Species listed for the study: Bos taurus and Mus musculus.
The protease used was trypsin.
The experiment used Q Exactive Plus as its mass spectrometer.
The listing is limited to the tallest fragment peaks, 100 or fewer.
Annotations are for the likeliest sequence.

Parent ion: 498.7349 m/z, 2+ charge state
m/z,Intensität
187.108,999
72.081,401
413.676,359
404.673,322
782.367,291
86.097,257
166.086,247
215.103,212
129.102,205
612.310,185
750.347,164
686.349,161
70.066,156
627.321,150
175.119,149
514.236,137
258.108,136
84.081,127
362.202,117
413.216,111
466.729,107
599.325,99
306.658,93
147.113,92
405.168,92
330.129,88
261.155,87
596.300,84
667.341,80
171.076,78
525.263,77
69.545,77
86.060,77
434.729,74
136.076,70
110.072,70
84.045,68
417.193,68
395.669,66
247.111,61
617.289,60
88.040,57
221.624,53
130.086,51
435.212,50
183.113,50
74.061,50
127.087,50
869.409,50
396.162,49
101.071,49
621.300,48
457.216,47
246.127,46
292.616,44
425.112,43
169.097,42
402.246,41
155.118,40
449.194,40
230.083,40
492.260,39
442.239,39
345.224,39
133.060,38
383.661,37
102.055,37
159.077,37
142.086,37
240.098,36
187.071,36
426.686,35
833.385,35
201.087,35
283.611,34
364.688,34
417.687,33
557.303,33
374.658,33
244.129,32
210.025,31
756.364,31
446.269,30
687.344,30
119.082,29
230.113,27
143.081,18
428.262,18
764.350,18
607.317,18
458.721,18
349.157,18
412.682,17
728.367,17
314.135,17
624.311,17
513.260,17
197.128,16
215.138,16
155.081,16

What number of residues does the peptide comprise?
Peptide length = 9 residues.

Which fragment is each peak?
147.113 (y1 +K) | 261.155 (y2 +N) | 362.202 (y3 +T) | 525.263 (y4 +Y) | 596.300 (y5 +A) | 667.341 (y6 +A) | 782.367 (y7 +D) | 215.103 (b2 +DV) | 330.129 (b3 +D) | 129.102 (y1-H2O) | 130.086 (y1-NH3) | 244.129 (y2-NH3) | 764.350 (y7-H2O) | 88.040 (a1) | 187.108 (a2) | 258.108 (int(DAA)) | 72.081 (immonium V) | 74.061 (immonium T) | 84.081 (immonium K-NH3) | 136.076 (immonium Y)

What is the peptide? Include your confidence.
DVDAAYTNK - 0.99

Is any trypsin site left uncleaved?
There are none.